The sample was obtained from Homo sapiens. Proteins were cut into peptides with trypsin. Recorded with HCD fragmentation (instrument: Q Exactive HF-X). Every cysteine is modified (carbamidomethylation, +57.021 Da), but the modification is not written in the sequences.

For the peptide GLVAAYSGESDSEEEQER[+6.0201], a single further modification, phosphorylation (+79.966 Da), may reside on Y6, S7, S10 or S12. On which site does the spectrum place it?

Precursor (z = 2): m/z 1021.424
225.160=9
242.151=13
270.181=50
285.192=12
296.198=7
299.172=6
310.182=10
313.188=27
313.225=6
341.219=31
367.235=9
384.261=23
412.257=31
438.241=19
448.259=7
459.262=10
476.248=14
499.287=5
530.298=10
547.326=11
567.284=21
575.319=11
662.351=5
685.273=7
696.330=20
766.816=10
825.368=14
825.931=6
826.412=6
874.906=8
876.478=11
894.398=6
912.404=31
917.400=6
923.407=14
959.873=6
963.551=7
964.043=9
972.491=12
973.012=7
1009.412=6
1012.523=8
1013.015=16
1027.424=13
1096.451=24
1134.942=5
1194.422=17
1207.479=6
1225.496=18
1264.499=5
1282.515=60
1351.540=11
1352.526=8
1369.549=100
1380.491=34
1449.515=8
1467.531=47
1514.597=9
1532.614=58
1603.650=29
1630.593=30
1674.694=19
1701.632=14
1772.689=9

For y7 at 912.404 and y8 at 1027.424, S10 gives a match and placement on S12 gives none. For b7 at 662.351, y9 at 1194.422 and y11 at 1380.491, S10 gives a match and placement on S7 gives none. The fragment evidence, y9 at 1194.422, y11 at 1380.491 and y12 at 1467.531, agrees with S10 but not with Y6. The answer is S10, corresponding to GLVAAYSGES[+79.9663]DSEEEQER[+6.0201].

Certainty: fairly confident, 95%
Explained peaks: 242.151 = int. VAA, 270.181 = b3, 310.182 = y2, 313.225 = a4, 341.219 = b4, 384.261 = a5, 412.257 = b5, 438.241 = y3, 547.326 = a6, 567.284 = y4, 575.319 = b6, 662.351 = b7, 685.273 = y12-H3PO4 2+, 696.330 = y5, 766.816 = y13-H3PO4 2+, 825.368 = y6, 894.398 = y7-H2O, 912.404 = y7, 1009.412 = y8-H2O, 1027.424 = y8, 1096.451 = y9-H3PO4, 1194.422 = y9, 1225.496 = y10-H3PO4, 1282.515 = y11-H3PO4, 1369.549 = y12-H3PO4, 1380.491 = y11, 1449.515 = y12-H2O, 1467.531 = y12, 1532.614 = y13-H3PO4, 1603.650 = y14-H3PO4, 1630.593 = y13, 1674.694 = y15-H3PO4, 1701.632 = y14